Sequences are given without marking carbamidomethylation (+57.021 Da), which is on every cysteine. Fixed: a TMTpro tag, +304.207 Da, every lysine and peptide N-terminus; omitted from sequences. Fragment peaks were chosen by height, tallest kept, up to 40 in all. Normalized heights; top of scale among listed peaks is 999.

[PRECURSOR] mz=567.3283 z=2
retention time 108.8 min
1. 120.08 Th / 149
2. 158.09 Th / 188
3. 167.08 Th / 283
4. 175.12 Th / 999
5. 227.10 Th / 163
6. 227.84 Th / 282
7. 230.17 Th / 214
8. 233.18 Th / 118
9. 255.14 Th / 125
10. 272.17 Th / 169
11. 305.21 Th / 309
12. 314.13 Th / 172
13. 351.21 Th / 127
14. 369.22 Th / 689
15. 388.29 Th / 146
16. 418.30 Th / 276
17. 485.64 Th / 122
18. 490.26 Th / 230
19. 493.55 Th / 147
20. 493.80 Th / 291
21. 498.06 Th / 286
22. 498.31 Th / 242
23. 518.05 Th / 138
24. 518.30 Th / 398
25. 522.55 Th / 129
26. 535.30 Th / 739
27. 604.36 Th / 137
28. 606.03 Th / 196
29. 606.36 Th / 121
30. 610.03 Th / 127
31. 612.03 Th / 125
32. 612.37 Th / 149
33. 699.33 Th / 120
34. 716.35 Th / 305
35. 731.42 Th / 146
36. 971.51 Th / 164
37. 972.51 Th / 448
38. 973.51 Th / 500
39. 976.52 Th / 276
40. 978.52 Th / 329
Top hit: LPESVER
Est. probability: 98%
Modified residues: only the fixed ones
Molecular formula: C43[13C]7H85N11[15N]2O16
Monoisotopic mass: 1132.6413 Da
Protein: Flotillin-1 (FLOT1, O75955)
Protein positions: 404-410
Protein's organism: Homo sapiens
Stretches of unproven order: P2-E3, V5-E6
Interpreted peaks:
1. 120.08 Th / 149 n/a
2. 158.09 Th / 188 y1-NH3
3. 167.08 Th / 283 n/a
4. 175.12 Th / 999 y1
5. 227.10 Th / 163 n/a
6. 227.84 Th / 282 n/a
7. 230.17 Th / 214 n/a
8. 233.18 Th / 118 n/a
9. 255.14 Th / 125 n/a
10. 272.17 Th / 169 n/a
11. 305.21 Th / 309 cleaved tag
12. 314.13 Th / 172 internal PES
13. 351.21 Th / 127 n/a
14. 369.22 Th / 689 n/a
15. 388.29 Th / 146 n/a
16. 418.30 Th / 276 b1
17. 485.64 Th / 122 n/a
18. 490.26 Th / 230 y4
19. 493.55 Th / 147 n/a
20. 493.80 Th / 291 n/a
21. 498.06 Th / 286 n/a
22. 498.31 Th / 242 n/a
23. 518.05 Th / 138 n/a
24. 518.30 Th / 398 n/a
25. 522.55 Th / 129 n/a
26. 535.30 Th / 739 n/a
27. 604.36 Th / 137 n/a
28. 606.03 Th / 196 n/a
29. 606.36 Th / 121 n/a
30. 610.03 Th / 127 n/a
31. 612.03 Th / 125 n/a
32. 612.37 Th / 149 n/a
33. 699.33 Th / 120 y6-NH3
34. 716.35 Th / 305 y6
35. 731.42 Th / 146 b4
36. 971.51 Th / 164 n/a
37. 972.51 Th / 448 n/a
38. 973.51 Th / 500 n/a
39. 976.52 Th / 276 n/a
40. 978.52 Th / 329 n/a

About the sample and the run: The biological material was derived from Homo sapiens. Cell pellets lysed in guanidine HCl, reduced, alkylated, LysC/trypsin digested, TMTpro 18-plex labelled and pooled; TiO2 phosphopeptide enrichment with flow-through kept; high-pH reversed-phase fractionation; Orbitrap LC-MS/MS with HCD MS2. Conditions of this sample: method: TMTpro 18-plex, Orbitrap HCD MS2. Protease for the digest: trypsin. Fragmentation type: HCD.